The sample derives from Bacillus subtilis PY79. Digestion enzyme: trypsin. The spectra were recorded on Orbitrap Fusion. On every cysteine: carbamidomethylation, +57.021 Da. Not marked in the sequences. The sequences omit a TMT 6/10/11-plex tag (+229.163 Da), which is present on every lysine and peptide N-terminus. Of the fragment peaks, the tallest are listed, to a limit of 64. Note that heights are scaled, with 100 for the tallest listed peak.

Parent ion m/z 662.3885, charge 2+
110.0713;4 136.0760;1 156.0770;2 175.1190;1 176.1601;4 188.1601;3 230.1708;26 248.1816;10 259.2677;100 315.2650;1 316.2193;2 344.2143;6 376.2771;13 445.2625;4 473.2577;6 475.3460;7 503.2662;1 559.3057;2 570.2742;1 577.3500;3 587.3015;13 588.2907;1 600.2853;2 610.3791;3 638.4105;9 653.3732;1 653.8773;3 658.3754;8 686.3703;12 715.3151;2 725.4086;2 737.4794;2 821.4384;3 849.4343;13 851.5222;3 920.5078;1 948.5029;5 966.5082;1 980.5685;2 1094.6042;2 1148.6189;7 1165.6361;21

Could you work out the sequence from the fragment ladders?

Precursor neutral mass is 1322.762 Da (m/z 662.3885, charge state 2+).

Beginning at water plus a proton (19.018), read the y ions from the C-terminus:
y1 376.2771: +357.2593 = K(+229.16)
y2 475.3460: +99.0689 = V
y3 638.4105: +163.0645 = Y
y4 737.4794: +99.0689 = V
y5 851.5222: +114.0428 = N
y6 980.5685: +129.0463 = E
End of the y ladder to MH+: 343.20 = N with the terminal +229.16

b series (read from the N-terminus; start 1.007, a proton):
b1 344.2143: +343.2070 = N with the terminal +229.16
b2 473.2577: +129.0434 = E
b3 587.3015: +114.0438 = N
b4 686.3703: +99.0688 = V
b5 849.4343: +163.0640 = Y
b6 948.5029: +99.0686 = V
Final b -> MH+ less water: 357.26 = K(+229.16)

For the matched peptide, NENVYVK, the calculated mass is 1322.760 Da.

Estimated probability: 99%
Ion assignments: whole tag = 230.1708, b5 = 849.4343, y1 = 376.2771, b3 = 587.3015, b4 = 686.3703, y3 = 638.4105, a4 = 658.3754, y2 = 475.3460, b2 = 473.2577, b1 = 344.2143, b6 = 948.5029, a2 = 445.2625, p-NH3²⁺ = 653.8773, a5 = 821.4384, y5 = 851.5222, y4 = 737.4794, a1 = 316.2193, a3 = 559.3057, y6 = 980.5685, immonium Y = 136.0760, a6 = 920.5078, b3-NH3 = 570.2742